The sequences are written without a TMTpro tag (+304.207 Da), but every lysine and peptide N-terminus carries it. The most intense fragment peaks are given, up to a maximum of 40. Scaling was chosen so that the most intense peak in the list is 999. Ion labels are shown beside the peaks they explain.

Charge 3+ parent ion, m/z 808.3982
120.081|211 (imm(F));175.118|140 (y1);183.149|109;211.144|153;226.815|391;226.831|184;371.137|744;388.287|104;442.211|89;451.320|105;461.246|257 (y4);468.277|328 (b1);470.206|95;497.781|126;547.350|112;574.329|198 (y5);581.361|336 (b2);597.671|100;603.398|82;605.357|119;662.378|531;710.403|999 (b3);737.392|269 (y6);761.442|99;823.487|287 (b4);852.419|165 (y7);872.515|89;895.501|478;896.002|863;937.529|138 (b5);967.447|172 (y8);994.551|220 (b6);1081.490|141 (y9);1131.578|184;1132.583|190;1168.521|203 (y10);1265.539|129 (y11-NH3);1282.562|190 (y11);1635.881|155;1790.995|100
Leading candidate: YLEINGFNSNDDYINTAR [near certain]
Modified residues: only the fixed ones; Chemical formula: C100[13C]7H160N26[15N]2O36; Calculated monoisotopic mass: 2422.1726 Da; Cleavages seen: 15 of 17; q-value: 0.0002; Protein match: KAP NTPase domain-containing protein (Bd0194, Q6MR98); Neutral mass: 2422.173 Da; Residues the ladder does not order: N15-A17

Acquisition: Source species: Bdellovibrio bacteriovorus HD100. Conditions of this sample: strain: HD100 and K-12 MG1655; material: cell pellet; genotype: wild type; medium: Ca/HEPES buffer. The proteins were cleaved with trypsin. Instrument used: Orbitrap Fusion Lumos.